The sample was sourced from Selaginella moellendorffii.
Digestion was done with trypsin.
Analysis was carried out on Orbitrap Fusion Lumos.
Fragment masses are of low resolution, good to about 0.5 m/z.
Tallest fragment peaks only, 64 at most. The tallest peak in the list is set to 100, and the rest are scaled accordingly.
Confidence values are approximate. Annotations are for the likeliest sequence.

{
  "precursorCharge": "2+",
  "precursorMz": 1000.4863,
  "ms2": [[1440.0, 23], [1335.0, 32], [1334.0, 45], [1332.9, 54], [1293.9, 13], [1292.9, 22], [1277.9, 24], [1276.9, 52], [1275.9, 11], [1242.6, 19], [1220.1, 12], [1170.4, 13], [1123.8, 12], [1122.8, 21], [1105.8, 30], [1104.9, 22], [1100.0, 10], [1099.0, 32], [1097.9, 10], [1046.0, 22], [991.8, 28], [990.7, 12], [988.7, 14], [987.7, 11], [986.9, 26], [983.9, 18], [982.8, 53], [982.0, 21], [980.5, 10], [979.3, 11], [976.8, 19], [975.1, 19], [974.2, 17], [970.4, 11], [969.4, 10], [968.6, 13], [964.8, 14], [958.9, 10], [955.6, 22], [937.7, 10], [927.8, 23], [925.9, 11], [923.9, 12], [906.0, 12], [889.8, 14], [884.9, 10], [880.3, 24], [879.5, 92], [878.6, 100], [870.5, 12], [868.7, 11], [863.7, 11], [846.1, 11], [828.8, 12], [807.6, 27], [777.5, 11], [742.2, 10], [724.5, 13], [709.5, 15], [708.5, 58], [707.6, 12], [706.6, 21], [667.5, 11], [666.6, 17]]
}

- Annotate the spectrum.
  708.5  y6
807.6  y7 +V
1104.9  y10 +IIA
1276.9  y12 +GD
1440.0  y13 +Y
724.5  b6
1122.8  b10
1292.9  b12 +AV
706.6  b6-H2O
1105.8  b10-NH3
878.6  b8-H2O or y8
709.5  y6 iso1
1123.8  b10 iso1
1277.9  y12 iso1
1293.9  b12 iso1

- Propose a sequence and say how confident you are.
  {"EIFGNYGDIIAVDLAM(+15.99)DK": "very strong"}

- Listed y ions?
  y6, y7, y10, y12 and y13.

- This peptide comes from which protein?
  RRM domain-containing protein (SELMODRAFT_446044, D8SN86), residues 77 to 94 (shared; other genes: 1).

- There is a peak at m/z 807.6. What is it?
  The ion at m/z 807.6 is y7, corresponding to the last 7 residues (VDLAMDK), charge 1+.

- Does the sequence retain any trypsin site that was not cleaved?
  No site was missed.